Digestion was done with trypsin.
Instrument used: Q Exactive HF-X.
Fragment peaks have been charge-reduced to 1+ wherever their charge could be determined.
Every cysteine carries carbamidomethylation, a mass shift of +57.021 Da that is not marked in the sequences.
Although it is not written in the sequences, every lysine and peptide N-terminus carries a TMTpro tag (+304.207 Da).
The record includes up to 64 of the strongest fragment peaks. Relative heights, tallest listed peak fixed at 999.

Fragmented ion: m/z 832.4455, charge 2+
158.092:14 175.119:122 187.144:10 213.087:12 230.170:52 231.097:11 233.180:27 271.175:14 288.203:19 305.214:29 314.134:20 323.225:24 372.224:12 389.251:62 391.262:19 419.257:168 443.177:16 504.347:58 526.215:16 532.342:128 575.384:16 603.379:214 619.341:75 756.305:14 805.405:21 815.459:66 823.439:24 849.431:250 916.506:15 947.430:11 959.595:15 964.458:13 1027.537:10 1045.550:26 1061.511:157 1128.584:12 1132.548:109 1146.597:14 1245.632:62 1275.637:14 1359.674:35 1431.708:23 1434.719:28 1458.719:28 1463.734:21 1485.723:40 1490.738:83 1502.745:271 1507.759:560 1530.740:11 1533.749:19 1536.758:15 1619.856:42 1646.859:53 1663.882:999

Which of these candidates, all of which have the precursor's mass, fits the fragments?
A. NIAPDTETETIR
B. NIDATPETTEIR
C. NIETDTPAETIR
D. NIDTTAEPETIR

Final answer: A, NIAPDTETETIR.

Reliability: secure, 99%
Explained peaks: 175.119: y1 +R, 288.203: y2 +I, 389.251: y3 +T, 619.341: y5 +TE, 849.431: y7 +TE, 964.458: y8 +D, 1061.511: y9 +P, 1132.548: y10 +A, 1245.632: y11 +I, 419.257: b1 +N, 532.342: b2 +I, 603.379: b3 +A, 815.459: b5 +PD, 916.506: b6 +T, 1045.550: b7 +E, 1146.597: b8 +T, 1275.637: b9 +E, 158.092: y1-NH3, 271.175: y2-NH3, 372.224: y3-NH3, 947.430: y8-NH3, 1027.537: b7-H2O, 1128.584: b8-H2O, 391.262: a1, 504.347: a2, 575.384: a3, 823.439: precursor-H2O++, 1663.882: precursor, 213.087: internal PD, 231.097: internal TE, 314.134: internal PDT, 443.177: internal PDTE, 305.214: cleaved tag